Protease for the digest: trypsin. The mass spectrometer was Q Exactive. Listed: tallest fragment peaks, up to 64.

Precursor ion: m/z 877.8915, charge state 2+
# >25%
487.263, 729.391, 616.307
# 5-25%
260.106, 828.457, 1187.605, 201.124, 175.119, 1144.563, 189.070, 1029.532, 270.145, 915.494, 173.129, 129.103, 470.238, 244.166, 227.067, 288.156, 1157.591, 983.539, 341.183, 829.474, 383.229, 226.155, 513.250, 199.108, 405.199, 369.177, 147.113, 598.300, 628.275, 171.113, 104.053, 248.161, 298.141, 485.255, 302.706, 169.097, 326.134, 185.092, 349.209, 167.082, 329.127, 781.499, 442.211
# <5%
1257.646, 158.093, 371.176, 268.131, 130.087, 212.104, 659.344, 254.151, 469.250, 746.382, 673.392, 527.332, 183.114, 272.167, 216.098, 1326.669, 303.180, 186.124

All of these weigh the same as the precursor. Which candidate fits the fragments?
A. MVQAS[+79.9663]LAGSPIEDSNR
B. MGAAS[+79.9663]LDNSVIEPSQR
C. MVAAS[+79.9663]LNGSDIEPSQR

Chosen: B (MGAAS[+79.9663]LDNSVIEPSQR).

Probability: 99%
Identified fragments:
487.26: y4
729.39: y6
616.31: y5
260.11: b3
828.46: y7
175.12: y1
1144.56: y10
189.07: b2
1029.53: y9
915.49: y8
470.24: y4-NH3
513.25: b6-H3PO4
598.30: y5-H2O
628.28: b7-H3PO4
104.05: immonium M
185.09: internal-PS
167.08: internal-PS-H2O
1257.65: y11
158.09: y1-NH3
469.25: y4-H2O
216.10: internal-SQ
1326.67: y12-H3PO4
303.18: y2